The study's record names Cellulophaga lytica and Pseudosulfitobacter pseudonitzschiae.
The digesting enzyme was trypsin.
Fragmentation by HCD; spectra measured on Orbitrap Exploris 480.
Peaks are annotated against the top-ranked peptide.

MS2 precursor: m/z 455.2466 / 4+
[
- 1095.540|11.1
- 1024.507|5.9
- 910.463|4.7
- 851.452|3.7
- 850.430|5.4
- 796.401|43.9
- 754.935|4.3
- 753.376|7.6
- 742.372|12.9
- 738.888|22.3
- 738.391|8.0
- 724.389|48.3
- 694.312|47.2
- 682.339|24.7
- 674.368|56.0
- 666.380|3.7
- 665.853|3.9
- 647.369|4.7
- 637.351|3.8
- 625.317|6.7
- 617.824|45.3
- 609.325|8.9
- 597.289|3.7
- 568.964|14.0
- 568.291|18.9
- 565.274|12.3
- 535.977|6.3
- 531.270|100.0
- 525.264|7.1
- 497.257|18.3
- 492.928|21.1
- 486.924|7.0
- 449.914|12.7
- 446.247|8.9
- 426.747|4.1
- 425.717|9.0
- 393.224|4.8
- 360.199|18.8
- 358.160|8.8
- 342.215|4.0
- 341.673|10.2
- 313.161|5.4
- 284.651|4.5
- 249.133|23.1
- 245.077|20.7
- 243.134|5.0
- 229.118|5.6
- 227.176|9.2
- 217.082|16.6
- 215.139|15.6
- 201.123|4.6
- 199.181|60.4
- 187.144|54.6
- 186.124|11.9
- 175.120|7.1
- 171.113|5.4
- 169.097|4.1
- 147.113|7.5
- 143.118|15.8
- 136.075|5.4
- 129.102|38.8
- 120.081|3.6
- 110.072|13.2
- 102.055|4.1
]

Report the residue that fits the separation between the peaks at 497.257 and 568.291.
For a gap of 71.034, the match is alanine (A), with residue mass 71.037.

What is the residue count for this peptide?
It has 17 residues.

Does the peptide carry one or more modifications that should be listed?
Negative.

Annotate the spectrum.
175.120 [y1 +R], 360.199 [y3 +AN], 497.257 [y4 +H], 249.133 [y4++], 568.291 [y5 +A], 284.651 [y5++], 625.317 [y6 +G], 313.161 [y6++], 682.339 [y7 +G], 341.673 [y7++], 753.376 [y8 +A], 850.430 [y9 +P], 425.717 [y9++], 617.824 [y12++ +VRE], 674.368 [y13++ +I], 449.914 [y13+++], 738.888 [y14++ +E], 492.928 [y14+++], 796.401 [y15++ +D], 531.270 [y15+++], 568.964 [y16+++ +I], 227.176 [b2 +LI], 486.924 [b14+++], 665.853 [y13-NH3++], 199.181 [a2], 169.097 [int. PA], 201.123 [int. ID-CO], 215.139 [int. EI-CO], 217.082 [int. DE-CO], 229.118 [int. ID], 243.134 [int. EI], 245.077 [int. DE], 358.160 [int. IDE], 102.055 [immonium E], 110.072 [immonium H]

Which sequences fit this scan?
LIDEIVREPAGGAHANR
Match confidence: near certain

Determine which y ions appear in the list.
y1, y3, y4, y5, y6, y7, y8, y9, y12, y13, y14, y15 and y16.

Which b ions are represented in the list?
b2 and b14.

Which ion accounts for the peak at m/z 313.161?
The ion observed at m/z 313.161 is y6++. It represents the last 6 residues (GAHANR), charge 2+.

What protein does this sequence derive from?
Acetyl-coenzyme A carboxylase carboxyl transferase subunit alpha (accA, F0RH11, Cellulophaga lytica), residues 259 to 275.